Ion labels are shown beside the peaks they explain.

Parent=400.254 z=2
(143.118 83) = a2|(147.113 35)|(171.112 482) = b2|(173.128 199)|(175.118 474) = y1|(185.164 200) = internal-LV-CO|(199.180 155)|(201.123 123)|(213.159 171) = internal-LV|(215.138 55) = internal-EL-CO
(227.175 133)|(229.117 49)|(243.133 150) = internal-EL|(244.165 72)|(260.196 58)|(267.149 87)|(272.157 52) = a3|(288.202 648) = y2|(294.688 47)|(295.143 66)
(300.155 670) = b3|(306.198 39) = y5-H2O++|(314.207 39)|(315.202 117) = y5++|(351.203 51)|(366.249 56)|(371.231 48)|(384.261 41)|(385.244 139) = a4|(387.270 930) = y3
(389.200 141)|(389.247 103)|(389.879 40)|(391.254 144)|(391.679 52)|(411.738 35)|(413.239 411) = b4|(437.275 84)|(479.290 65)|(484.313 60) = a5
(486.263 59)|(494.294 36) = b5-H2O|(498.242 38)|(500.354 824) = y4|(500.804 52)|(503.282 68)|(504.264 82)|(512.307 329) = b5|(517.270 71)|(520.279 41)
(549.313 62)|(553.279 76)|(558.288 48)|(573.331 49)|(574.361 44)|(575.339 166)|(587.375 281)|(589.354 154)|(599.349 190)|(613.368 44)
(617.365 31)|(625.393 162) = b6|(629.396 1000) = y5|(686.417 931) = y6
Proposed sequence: IGELVIR (almost certain)
Modifications: none
Formula: C36H66N10O10
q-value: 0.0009
Residues whose order the peaks leave open: none

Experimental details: The sample was digested using trypsin. How were the spectra acquired? On LTQ Orbitrap Velos, using CID.